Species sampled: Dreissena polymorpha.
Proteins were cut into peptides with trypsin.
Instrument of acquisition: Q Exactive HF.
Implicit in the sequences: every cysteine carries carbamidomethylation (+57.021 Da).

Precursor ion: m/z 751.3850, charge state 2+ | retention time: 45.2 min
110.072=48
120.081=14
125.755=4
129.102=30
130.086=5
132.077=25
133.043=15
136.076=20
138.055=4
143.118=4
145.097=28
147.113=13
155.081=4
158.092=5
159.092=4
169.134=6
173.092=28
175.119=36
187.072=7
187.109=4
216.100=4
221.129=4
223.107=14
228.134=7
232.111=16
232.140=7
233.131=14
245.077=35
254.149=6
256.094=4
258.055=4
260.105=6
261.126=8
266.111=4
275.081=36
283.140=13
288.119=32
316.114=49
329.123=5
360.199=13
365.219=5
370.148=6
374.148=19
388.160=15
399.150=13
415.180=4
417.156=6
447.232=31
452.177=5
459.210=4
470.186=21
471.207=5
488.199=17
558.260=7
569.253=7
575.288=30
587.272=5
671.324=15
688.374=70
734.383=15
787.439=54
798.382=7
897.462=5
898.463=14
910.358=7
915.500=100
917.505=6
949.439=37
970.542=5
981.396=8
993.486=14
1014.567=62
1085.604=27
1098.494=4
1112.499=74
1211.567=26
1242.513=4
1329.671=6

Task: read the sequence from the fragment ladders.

The precursor ion at m/z 751.3850 carries charge 2+, so its neutral mass is 1500.755 Da.

y ions, from the C-terminus, starting at water plus a proton (19.018):
y1 175.119: +156.101 = R
y3 360.199: +185.080 = a gap, perhaps A + N, or G + Q
y4 447.232: +87.033 = S
y5 575.288: +128.056 = Q
y6 688.374: +113.086 = L/I
y7 787.439: +99.065 = V
y8 915.500: +128.061 = Q
y9 1014.567: +99.067 = V
y10 1085.604: +71.037 = A
y12 1329.671: +244.067 = a gap, perhaps D + E
From: last y ion; to: whole peptide (MH+); difference: 172.09 = a gap, perhaps A + T

The b-ion series, read from the N-terminus, with a start of 1.007 (one proton):
b2 173.092: +172.085 = a gap, perhaps A + T
b3 288.119: +115.027 = D
b4 417.156: +129.037 = E
b5 488.199: +71.043 = A
b6 587.272: +99.073 = V

That gives <gap 172.085>DEAVQVLQS<gap 185.080>R; these steps do not settle the rest. Read L as L or I.

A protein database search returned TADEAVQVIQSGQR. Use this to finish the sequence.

- TA: calculated 172.085, observed 172.085
- GQ: calculated 185.080, observed 185.080
Peptide mass: 1500.753 Da (calculated).

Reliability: 99%
Labelled peaks:
| m/z | ion |
|---|---|
| 175.119 | y1 |
| 360.199 | y3 |
| 447.232 | y4 |
| 575.288 | y5 |
| 688.374 | y6 |
| 787.439 | y7 |
| 915.500 | y8 |
| 1014.567 | y9 |
| 1085.604 | y10 |
| 1329.671 | y12 |
| 173.092 | b2 |
| 288.119 | b3 |
| 417.156 | b4 |
| 488.199 | b5 |
| 587.272 | b6 |
| 158.092 | y1-NH3 |
| 558.260 | y5-NH3 |
| 898.463 | y8-NH3 |
| 155.081 | b2-H2O |
| 399.150 | b4-H2O |
| 470.186 | b5-H2O |
| 569.253 | b6-H2O |
| 145.097 | a2 |
| 187.072 | internal AD |
| 216.100 | internal QS |
| 228.134 | internal VQ |
| 245.077 | internal DE |
| 316.114 | internal ADE |
| 415.180 | internal DEAV |